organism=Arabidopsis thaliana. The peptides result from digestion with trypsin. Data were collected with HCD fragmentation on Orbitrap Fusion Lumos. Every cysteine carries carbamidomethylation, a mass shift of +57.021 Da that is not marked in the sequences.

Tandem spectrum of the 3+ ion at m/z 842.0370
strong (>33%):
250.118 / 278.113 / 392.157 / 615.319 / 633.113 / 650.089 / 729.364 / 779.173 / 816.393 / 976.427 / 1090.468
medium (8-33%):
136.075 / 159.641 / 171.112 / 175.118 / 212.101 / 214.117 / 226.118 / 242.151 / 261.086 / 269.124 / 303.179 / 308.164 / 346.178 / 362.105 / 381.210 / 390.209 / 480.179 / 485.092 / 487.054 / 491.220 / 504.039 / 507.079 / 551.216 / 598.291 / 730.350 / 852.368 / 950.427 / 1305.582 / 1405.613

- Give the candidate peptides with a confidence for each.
  NYNVCSPNGLTDVNCSNPQSQR [confident]

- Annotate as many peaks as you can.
  imm. Y 136.075; int(GL) 171.112; y1 175.118; int(PN) 212.101; int(NV) 214.117; int(PQ) 226.118; a2 250.118; b2-NH3 261.086; int(PNG) 269.124; b2 278.113; y2 303.179; y5^2 308.164; y3 390.209; b3 392.157; b4 491.220; y5-NH3 598.291; y5 615.319; y6 729.364; y7 816.393; y8 976.427; y9 1090.468; y12 1405.613

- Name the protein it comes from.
  Disease resistance protein RLM3 (RLM3, Q9FT77), residues 658 to 679 (not unique: other genes encoding it, 2).

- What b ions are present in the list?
  b2, b3 and b4.

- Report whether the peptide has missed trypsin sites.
  Count: 0.